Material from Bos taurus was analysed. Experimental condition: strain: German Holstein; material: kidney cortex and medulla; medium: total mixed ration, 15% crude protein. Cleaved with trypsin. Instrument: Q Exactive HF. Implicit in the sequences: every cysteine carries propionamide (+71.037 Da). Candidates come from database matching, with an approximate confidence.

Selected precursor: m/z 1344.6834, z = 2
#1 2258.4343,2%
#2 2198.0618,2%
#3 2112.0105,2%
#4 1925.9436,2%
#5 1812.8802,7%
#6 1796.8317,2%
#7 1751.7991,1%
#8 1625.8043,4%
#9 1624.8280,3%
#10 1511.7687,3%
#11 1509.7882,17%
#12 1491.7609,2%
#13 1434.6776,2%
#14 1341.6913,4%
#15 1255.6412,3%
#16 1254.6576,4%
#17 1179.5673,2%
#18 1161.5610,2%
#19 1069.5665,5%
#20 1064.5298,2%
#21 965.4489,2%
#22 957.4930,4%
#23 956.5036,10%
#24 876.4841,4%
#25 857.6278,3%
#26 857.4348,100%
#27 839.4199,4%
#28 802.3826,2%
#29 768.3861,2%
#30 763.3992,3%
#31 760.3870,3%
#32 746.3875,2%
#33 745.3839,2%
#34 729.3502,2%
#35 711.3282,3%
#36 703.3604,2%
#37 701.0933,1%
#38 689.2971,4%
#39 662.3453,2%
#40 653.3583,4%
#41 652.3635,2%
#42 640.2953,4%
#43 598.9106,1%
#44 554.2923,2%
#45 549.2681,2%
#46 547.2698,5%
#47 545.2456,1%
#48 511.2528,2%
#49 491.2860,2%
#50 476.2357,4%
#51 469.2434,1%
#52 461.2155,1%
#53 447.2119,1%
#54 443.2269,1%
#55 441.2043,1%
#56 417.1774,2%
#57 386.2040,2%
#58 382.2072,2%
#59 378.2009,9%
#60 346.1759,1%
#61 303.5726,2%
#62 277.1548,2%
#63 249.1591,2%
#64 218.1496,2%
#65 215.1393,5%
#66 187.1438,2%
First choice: TIYISGQLGMDPASGQLVPGGVAEEAK
Confidence: 0.99
PTMs: none
Formula: C117H190N30O40S
Monoisotopic mass: 2687.3476 Da
Intensity explained: 77%
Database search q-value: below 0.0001
Protein: 2-iminobutanoate/2-iminopropanoate deaminase (RIDA, Q3T114)
Neutral mass: 2687.352 Da
Assigned peaks:
| m/z | ion |
|---|---|
| 187.1438 | a2 |
| 215.1393 | b2 |
| 218.1496 | y2 |
| 249.1591 | int. IY-CO |
| 277.1548 | int. IY |
| 378.2009 | b3 |
| 382.2072 | int. PGGVA |
| 386.2040 | int. ISGQ |
| 417.1774 | int. LGMD |
| 476.2357 | y4 |
| 491.2860 | b4 |
| 511.2528 | int. PGGVAE |
| 547.2698 | y5 |
| 554.2923 | int. PASGQL |
| 662.3453 | y14-H2O(2+) |
| 703.3604 | y7 |
| 745.3839 | b7-H2O |
| 746.3875 | y16-H2O(2+) |
| 760.3870 | y8 |
| 763.3992 | b7 |
| 839.4199 | y9-H2O |
| 857.4348 | y9 |
| 876.4841 | b8 |
| 956.5036 | y10 |
| 1064.5298 | b10 |
| 1161.5610 | b11-H2O |
| 1179.5673 | b11 |
| 1254.6576 | y13 |
| 1341.6913 | y14 |
| 1434.6776 | b14 |
| 1491.7609 | y16-H2O |
| 1509.7882 | y16 |
| 1624.8280 | y17 |
| 1812.8802 | y19 |
| 1925.9436 | y20 |
| 2198.0618 | y23 |